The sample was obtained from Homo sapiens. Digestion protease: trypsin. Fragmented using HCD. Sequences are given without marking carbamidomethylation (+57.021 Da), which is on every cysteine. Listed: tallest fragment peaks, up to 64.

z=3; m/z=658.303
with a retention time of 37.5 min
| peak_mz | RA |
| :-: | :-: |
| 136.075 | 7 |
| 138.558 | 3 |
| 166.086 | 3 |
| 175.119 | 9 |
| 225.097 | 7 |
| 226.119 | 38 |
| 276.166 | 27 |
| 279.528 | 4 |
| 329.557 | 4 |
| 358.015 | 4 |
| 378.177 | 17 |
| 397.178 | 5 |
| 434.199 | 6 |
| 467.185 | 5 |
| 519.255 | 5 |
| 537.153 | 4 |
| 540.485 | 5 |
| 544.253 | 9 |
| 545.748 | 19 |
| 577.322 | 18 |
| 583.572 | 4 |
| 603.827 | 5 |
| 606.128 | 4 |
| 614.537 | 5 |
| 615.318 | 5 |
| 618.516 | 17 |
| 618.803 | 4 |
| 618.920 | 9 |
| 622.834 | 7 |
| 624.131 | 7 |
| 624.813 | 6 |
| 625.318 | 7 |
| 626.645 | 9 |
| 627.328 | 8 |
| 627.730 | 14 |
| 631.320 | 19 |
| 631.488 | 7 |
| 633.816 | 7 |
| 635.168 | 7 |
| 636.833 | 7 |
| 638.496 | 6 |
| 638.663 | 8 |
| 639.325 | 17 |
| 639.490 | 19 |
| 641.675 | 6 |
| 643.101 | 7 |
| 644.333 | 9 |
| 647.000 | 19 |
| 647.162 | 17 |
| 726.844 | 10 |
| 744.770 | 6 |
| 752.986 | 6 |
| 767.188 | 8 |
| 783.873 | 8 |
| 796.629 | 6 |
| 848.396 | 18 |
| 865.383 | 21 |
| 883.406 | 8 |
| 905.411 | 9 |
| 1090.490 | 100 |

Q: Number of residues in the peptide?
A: Number of residues: 17.

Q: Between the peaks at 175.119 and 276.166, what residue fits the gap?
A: The spacing of 101.047 matches threonine (T), whose residue mass is 101.048.

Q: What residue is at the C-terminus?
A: Arginine [R].

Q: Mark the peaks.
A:
m/z 175.119: y1
m/z 225.097: b2
m/z 276.166: y2
m/z 378.177: b7^2
m/z 397.178: b4
m/z 519.255: y4
m/z 544.253: b5
m/z 545.748: y9^2
m/z 865.383: y7
m/z 883.406: b8
m/z 1090.490: y9

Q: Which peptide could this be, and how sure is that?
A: HSTAFNPQPQSQMQDTR - 99%

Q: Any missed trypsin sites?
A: The peptide contains none.

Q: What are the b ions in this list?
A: b2, b4, b5, b7 and b8.

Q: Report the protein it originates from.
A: Runt-related transcription factor 1 (RUNX1, Q01196), residues 228 to 244.